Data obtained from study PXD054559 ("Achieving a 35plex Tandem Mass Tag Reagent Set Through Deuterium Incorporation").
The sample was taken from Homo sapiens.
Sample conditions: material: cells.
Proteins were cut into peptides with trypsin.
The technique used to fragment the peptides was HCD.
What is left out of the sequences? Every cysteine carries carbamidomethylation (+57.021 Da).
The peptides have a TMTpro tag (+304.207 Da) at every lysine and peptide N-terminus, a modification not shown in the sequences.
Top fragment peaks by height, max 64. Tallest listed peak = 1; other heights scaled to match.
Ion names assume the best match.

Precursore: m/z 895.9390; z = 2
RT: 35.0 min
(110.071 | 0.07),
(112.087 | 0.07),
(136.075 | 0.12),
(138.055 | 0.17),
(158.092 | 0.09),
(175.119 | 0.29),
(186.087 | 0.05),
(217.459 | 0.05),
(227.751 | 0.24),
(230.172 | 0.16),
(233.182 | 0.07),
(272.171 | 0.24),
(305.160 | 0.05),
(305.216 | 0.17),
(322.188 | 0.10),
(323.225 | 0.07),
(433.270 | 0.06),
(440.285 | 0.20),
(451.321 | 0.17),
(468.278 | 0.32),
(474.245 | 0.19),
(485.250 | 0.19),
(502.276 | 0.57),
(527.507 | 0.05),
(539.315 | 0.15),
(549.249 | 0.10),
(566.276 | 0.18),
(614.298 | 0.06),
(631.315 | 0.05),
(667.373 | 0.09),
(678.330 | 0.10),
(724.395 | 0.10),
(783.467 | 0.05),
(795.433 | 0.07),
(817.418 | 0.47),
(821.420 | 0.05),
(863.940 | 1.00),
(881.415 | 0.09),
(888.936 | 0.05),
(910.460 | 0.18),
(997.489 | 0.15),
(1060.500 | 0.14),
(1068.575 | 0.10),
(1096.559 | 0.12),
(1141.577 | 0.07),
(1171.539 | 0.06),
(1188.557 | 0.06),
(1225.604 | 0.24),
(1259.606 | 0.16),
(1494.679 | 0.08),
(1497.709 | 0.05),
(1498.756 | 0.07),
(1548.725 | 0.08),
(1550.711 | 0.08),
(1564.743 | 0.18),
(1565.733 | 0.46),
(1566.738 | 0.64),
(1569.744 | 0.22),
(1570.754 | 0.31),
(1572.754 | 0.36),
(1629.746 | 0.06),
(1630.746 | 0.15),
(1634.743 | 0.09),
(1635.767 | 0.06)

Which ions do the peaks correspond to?
ion	m/z
immonium R-NH3	112.087
immonium Y	136.075
y1-NH3	158.092
y1	175.119
y2-NH3	305.160
intact tag	305.216
y2	322.188
a1	440.285
b1	468.278
y4-CH4SO	502.276
b2	539.315
y4-NH3	549.249
y4	566.276
y5-CH4SO	631.315
b3	667.373
b4	724.395
b5	795.433
y7-CH4SO	817.418
p-CH4SO++	863.940
y7	881.415
b6	910.460
b7	997.489
y10-CH4SO	1060.500
b8	1096.559
y11-CH4SO	1188.557
b9	1225.604
y12-CH4SO	1259.606

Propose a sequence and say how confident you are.
YAQGADSVEPM[+15.9949]FR
Confidence: 0.99
Alternatives: -